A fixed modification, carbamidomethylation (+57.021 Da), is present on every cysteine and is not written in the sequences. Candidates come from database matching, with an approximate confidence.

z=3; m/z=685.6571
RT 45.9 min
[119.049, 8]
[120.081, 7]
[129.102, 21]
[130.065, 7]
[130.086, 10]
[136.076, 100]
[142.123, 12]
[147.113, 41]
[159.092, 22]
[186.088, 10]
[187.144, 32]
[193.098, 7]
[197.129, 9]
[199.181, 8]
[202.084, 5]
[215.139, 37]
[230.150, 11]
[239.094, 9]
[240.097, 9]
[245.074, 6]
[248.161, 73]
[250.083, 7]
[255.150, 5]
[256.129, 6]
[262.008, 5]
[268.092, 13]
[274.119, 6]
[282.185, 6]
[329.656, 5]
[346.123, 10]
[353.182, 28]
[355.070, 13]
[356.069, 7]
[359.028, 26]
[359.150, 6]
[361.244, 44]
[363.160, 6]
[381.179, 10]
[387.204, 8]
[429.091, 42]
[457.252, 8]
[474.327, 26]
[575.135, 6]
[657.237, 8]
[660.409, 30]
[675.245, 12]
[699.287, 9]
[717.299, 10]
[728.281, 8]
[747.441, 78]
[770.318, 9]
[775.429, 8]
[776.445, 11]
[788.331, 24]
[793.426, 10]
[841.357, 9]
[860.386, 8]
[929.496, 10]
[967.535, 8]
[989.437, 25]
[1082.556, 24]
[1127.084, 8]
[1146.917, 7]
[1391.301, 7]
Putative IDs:
1. ITEDEEAANN(deam)GYSWLITK: confident
Mods: deamidation on N10
Formula: C90H135N21O34
Calculated monoisotopic mass: 2053.9480 Da
Mass error: +0.7 ppm
Explained intensity: 63%
Protein: Histone-lysine N-methyltransferase PRDM9 (PRDM9, Q9NQV7)
Species: Homo sapiens
Peak annotations:
[119.049, 8] "?"
[120.081, 7] "?"
[129.102, 21] "y1-H2O"
[130.065, 7] "?"
[130.086, 10] "y1-NH3"
[136.076, 100] "imm. Y"
[142.123, 12] "?"
[147.113, 41] "y1"
[159.092, 22] "imm. W"
[186.088, 10] "internal AN"
[187.144, 32] "a2"
[193.098, 7] "?"
[197.129, 9] "b2-H2O"
[199.181, 8] "?"
[202.084, 5] "?"
[215.139, 37] "b2"
[230.150, 11] "y2-H2O"
[239.094, 9] "?"
[240.097, 9] "?"
[245.074, 6] "?"
[248.161, 73] "y2"
[250.083, 7] "?"
[255.150, 5] "?"
[256.129, 6] "?"
[262.008, 5] "?"
[268.092, 13] "?"
[274.119, 6] "internal SW"
[282.185, 6] "?"
[329.656, 5] "?"
[346.123, 10] "internal TED"
[353.182, 28] "?"
[355.070, 13] "?"
[356.069, 7] "?"
[359.028, 26] "?"
[359.150, 6] "?"
[361.244, 44] "y3"
[363.160, 6] "?"
[381.179, 10] "?"
[387.204, 8] "internal SWL"
[429.091, 42] "?"
[457.252, 8] "?"
[474.327, 26] "y4"
[575.135, 6] "?"
[657.237, 8] "?"
[660.409, 30] "y5"
[675.245, 12] "?"
[699.287, 9] "b6-H2O"
[717.299, 10] "b6"
[728.281, 8] "?"
[747.441, 78] "y6"
[770.318, 9] "b7-H2O"
[775.429, 8] "?"
[776.445, 11] "?"
[788.331, 24] "b7"
[793.426, 10] "?"
[841.357, 9] "b8-H2O"
[860.386, 8] "?"
[929.496, 10] "?"
[967.535, 8] "y8"
[989.437, 25] "?"
[1082.556, 24] "y9"
[1127.084, 8] "?"
[1146.917, 7] "?"
[1391.301, 7] "?"

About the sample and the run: The biological source of the sample is Homo sapiens. The sample was digested using trypsin. Peptides were fragmented with HCD.